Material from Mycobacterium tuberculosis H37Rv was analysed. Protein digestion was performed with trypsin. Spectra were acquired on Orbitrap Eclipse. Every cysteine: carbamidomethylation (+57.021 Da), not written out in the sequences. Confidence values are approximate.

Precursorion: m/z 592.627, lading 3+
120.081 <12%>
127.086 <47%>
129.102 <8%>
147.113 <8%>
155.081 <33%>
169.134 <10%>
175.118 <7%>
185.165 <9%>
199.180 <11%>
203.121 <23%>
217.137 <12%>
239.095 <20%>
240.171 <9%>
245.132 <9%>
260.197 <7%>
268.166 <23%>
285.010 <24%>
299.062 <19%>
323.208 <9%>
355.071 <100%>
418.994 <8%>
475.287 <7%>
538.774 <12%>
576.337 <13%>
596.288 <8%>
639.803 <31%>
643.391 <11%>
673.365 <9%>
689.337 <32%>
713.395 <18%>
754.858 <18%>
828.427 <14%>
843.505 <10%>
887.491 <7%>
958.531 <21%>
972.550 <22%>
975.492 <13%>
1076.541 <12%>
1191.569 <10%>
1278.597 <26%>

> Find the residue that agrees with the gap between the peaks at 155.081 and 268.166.
The step is 113.085; leucine or isoleucine (L/I) has residue mass 113.084 and matches it.

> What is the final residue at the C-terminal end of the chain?
It is lysine (K).

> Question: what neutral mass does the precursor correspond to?
1774.859 Da; that is (m/z − 1.00728) times 3.

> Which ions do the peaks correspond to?
y1 147.113
y2 260.197
y4 475.287
y5 576.337
y6 713.395
y7 828.427
y8 975.492
y9 1076.541
y9²⁺ 538.774
y10 1191.569
y10²⁺ 596.288
y11 1278.597
y11²⁺ 639.803
y12²⁺ 689.337
y13²⁺ 754.858
b2 155.081
b3 268.166
y1-H2O 129.102
a2 127.086
a3 240.171
internal-LM-CO 217.137
internal-LM 245.132
Imm-F 120.081

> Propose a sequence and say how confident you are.
GPLMVSDTFDHTSQLK
Probability: 0.99
Alternative assignments: -

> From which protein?
Phospholipase C A (plcA, P9WIB5), residues 407 to 422.

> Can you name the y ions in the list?
y1, y2, y4, y5, y6, y7, y8, y9, y10, y11, y12 and y13.

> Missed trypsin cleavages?
It has none.

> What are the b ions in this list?
b2 and b3.